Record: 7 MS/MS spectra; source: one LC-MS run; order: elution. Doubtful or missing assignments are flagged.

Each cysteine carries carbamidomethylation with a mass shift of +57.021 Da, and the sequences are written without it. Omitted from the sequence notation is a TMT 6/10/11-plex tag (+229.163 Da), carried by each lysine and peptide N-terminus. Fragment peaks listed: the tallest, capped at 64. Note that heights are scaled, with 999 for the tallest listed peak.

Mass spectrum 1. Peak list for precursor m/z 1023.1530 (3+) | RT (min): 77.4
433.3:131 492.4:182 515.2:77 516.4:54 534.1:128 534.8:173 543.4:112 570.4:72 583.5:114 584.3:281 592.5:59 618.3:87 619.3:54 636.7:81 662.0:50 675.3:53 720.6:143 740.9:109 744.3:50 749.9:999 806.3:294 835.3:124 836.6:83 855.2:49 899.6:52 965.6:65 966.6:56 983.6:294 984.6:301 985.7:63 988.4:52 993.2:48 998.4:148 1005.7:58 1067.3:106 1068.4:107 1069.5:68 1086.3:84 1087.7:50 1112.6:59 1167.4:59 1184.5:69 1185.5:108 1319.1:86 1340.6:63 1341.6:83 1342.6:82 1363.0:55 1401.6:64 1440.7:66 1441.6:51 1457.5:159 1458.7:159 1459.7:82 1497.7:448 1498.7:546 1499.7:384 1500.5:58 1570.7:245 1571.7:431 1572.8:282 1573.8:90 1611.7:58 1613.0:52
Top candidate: DLCGCYSVSSVLPGCAEPW[Oxidation]NHGK
Probability correct: 55%
Next best: DLCGCYSVSSVLPGCAEP[Oxidation]WNHGK (prob. 15%)
Fragment assignments for the leading candidate: [(433.3, "y_2"), (492.4, "y_6^2"), (543.4, "b_7^2"), (570.4, "y_3"), (618.3, "b_3"), (675.3, "b_4"), (720.6, "b_11-H2O^2"), (749.9, "y_11^2"), (806.3, "y_12^2"), (835.3, "b_5"), (965.6, "y_6-H2O"), (983.6, "y_6"), (998.4, "b_6"), (1068.4, "b_7-NH3"), (1069.5, "b_7-NH3 13C"), (1112.6, "y_7"), (1184.5, "b_8"), (1340.6, "b_10-H2O"), (1341.6, "b_10-NH3"), (1342.6, "b_10-NH3 13C"), (1457.5, "b_11"), (1458.7, "b_11 13C"), (1497.7, "y_11"), (1570.7, "b_12")]

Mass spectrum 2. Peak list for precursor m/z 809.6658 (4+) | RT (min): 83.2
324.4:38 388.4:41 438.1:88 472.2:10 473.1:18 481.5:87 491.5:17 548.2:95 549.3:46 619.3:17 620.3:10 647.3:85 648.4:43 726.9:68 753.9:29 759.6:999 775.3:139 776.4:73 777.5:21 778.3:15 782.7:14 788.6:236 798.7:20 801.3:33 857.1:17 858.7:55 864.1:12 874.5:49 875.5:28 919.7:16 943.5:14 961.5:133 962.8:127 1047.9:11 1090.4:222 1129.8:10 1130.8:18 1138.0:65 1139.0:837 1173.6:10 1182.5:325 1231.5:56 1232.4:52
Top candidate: none found

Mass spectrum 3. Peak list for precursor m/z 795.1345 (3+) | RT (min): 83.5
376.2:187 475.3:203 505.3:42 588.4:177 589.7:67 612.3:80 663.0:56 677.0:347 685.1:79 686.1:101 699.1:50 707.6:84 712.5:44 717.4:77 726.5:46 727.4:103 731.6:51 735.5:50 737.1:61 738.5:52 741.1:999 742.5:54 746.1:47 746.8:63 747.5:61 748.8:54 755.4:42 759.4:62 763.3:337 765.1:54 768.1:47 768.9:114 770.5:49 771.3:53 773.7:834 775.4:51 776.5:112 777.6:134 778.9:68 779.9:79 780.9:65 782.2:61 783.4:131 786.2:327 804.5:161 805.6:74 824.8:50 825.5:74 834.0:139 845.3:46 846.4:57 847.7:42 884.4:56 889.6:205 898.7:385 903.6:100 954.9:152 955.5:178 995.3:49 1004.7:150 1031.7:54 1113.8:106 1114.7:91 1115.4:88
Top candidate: KFPSGTFEQVSQ[Deamidated]LVK
Probability correct: 98%
Mods: deamidation on Q12
Calculated mass: 2382.3767 Da
Mass error: +2.1 ppm
Fragment assignments: [(376.2, "y_1"), (475.3, "y_2"), (588.4, "y_3"), (612.3, "b_7^2"), (677.0, "b_8^2"), (741.1, "b_9^2"), (804.5, "y_5"), (805.6, "y_5 13C"), (834.0, "b_11^2"), (889.6, "b_12-H2O^2"), (898.7, "b_12^2 or y_14^2"), (903.6, "y_6"), (954.9, "b_13^2"), (1004.7, "b_14^2"), (1031.7, "y_7")]

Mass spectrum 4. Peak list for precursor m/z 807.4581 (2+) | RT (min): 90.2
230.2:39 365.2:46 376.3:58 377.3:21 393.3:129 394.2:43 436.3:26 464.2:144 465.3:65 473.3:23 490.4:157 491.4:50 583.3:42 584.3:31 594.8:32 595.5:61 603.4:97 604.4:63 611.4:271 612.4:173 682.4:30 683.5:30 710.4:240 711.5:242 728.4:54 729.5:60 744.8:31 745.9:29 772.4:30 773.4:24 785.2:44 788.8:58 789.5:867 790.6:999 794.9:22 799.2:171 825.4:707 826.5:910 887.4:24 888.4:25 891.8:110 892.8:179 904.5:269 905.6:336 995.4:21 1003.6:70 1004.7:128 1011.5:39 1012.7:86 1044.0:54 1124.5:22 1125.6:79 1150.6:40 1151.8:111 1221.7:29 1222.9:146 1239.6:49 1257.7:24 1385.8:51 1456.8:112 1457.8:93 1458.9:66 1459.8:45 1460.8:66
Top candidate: YAFVN[Deamidated]WINK
Probability correct: 99%
Mods: deamidation on N5
Calculated mass: 1612.9019 Da
Mass error: -0.2 ppm
Fragment assignments: [(365.2, "a_1"), (376.3, "y_1"), (393.3, "b_1"), (394.2, "b_1 13C"), (436.3, "a_2"), (464.2, "b_2"), (473.3, "y_2-NH3"), (490.4, "y_2"), (491.4, "y_2 13C"), (583.3, "a_3"), (603.4, "y_3"), (611.4, "b_3"), (682.4, "a_4"), (710.4, "b_4"), (772.4, "y_4-NH3"), (789.5, "y_4"), (825.4, "b_5"), (887.4, "y_5-NH3"), (904.5, "y_5"), (1003.6, "y_6"), (1011.5, "b_6"), (1124.5, "b_7"), (1150.6, "y_7")]

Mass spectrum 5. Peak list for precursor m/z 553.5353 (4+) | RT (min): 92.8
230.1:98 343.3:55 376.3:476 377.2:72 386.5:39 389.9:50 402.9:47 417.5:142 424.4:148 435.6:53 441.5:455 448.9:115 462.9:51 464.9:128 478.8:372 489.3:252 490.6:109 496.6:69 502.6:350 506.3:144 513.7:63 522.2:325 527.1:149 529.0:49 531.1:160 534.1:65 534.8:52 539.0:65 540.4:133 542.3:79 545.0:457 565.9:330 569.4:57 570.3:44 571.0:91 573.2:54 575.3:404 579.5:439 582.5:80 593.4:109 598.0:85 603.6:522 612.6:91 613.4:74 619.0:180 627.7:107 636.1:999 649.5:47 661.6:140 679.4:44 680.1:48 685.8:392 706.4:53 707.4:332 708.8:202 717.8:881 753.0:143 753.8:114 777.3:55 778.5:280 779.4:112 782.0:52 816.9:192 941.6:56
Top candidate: LYSNAYLNDLAGCIK with a calcium ion in place of two protons (+37.947 Da); the site is not settled
Probability correct: 90%
Fragment assignments: [(343.3, "b_1"), (376.3, "y_1"), (377.2, "y_1 13C"), (489.3, "y_2"), (506.3, "b_2"), (522.2, "y_7^2"), (575.3, "b_3-H2O"), (579.5, "y_8^2"), (593.4, "b_3"), (636.1, "y_9^2"), (649.5, "y_3"), (661.6, "b_9^2"), (679.4, "a_4"), (706.4, "y_4"), (707.4, "b_4"), (717.8, "b_10^2 or y_10^2"), (753.0, "y_11^2"), (778.5, "b_5"), (779.4, "b_5 13C"), (782.0, "b_12^2"), (941.6, "b_6")]

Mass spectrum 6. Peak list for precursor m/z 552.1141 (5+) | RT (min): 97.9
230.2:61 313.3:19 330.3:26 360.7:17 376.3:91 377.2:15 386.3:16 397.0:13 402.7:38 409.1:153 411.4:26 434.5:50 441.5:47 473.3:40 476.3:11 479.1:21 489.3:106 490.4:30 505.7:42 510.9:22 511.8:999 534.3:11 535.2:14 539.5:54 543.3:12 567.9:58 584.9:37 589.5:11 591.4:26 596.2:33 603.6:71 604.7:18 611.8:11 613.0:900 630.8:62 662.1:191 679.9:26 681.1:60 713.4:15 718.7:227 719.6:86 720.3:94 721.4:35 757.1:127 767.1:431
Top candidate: not identified

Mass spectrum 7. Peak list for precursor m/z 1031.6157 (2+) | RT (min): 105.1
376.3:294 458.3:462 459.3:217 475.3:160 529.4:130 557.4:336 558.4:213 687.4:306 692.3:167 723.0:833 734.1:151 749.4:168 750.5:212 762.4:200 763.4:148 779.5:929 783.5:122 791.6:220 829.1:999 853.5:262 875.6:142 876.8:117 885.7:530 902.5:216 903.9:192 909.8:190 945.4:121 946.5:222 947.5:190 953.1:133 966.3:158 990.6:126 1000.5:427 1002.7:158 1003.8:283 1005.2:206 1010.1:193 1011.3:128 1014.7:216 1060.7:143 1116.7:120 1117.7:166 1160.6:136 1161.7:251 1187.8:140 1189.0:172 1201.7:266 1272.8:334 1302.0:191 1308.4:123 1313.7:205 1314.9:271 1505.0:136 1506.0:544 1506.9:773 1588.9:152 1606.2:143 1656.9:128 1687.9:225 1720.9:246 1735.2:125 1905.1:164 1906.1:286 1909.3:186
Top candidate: VEVPEYLGPLLFVK as its M+1 isotope
Probability correct: 50%
Fragment assignments: [(376.3, "y_1"), (458.3, "b_2"), (475.3, "y_2"), (529.4, "a_3"), (557.4, "b_3"), (783.5, "b_5"), (946.5, "b_6"), (1002.7, "y_7"), (1116.7, "b_8"), (1505.0, "y_11")]

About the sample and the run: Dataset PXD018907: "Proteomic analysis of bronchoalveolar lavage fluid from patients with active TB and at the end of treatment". Sample species: Homo sapiens. Exploratory study of the host proteome in bronchoalveolar lavage fluid supernatant from tuberculosis patients, comparing active pretreatment TB cases with clinically cured patients at the end of standard 6-month therapy (one of whom later relapsed). All ten patient samples were multiplexed in a single TMT 10-plex set and fractionated into 10 fractions before LC-MS. BALF supernatant filtered, concentrated, albumin/IgG depleted, acetone precipitated, FASP trypsin digestion, TMT 10-plex labelling, pooled, C18 StageTip high-pH fractionation (10 fractions); nanoLC C18, Orbitrap Fusion Lumos, positive DDA SPS-MS3. Recorded for this sample: material: bronchoalveolar lavage fluid supernatant; mixed groups: active TB pretreatment and end of treatment in one TMT set; extract: albumin and IgG depleted, C18 StageTip fractionated peptides; fraction: fraction 8. The enzyme used for digestion was trypsin. How were the spectra acquired? On Orbitrap Fusion Lumos, using CID. The fragment scans are low resolution (about ±0.5 m/z).